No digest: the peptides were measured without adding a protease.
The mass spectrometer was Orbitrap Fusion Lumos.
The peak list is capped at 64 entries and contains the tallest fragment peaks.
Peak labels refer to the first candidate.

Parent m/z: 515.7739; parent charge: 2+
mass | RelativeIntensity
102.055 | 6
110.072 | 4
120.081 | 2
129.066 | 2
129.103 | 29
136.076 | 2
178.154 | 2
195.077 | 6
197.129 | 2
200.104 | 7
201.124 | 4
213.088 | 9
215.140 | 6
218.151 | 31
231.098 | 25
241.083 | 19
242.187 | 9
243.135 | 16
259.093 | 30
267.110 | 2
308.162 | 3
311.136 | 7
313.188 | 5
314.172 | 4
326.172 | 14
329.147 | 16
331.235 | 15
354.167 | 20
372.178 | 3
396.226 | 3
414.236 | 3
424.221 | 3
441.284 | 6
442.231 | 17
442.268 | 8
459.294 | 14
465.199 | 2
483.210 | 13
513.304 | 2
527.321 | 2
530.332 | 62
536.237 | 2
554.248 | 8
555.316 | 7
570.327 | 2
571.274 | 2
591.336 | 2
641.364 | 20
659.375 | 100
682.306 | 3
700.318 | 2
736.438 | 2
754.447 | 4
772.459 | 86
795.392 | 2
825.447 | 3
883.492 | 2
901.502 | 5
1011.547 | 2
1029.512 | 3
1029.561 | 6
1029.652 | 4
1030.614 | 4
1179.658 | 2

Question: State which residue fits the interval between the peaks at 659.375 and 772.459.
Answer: The match is leucine or isoleucine (L/I): gap 113.084, residue mass 113.084.

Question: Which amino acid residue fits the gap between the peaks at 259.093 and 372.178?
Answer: Gap: 113.085 | Match: leucine or isoleucine (L/I) | Residue mass: 113.084

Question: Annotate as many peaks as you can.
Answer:
m/z 102.055: a(1)
m/z 200.104: internal AQ
m/z 201.124: y(2)-NH3
m/z 215.140: internal EI-CO
m/z 218.151: y(2)
m/z 231.098: a(2)
m/z 241.083: b(2)-H2O
m/z 242.187: internal IK
m/z 243.135: internal EI
m/z 259.093: b(2)
m/z 311.136: internal EAQ-H2O
m/z 313.188: internal AQI
m/z 314.172: internal IEA
m/z 329.147: internal EAQ
m/z 331.235: y(3)
m/z 354.167: b(3)-H2O
m/z 372.178: b(3)
m/z 441.284: y(4)-H2O
m/z 442.231: internal IEAQ
m/z 442.268: y(4)-NH3
m/z 459.294: y(4)
m/z 483.210: b(4)-H2O
m/z 513.304: y(5)-NH3
m/z 530.332: y(5)
m/z 554.248: b(5)-H2O
m/z 641.364: y(6)-H2O
m/z 659.375: y(6)
m/z 682.306: b(6)-H2O
m/z 700.318: b(6)
m/z 754.447: y(7)-H2O
m/z 772.459: y(7)
m/z 795.392: b(7)-H2O
m/z 883.492: y(8)-H2O
m/z 901.502: y(8)

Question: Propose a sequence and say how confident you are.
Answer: EEIEAQIKA
Estimated confidence: very high
Could also be: none

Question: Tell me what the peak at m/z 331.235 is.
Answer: What appears at m/z 331.235 is y(3), namely the last 3 residues (IKA), charge 1+.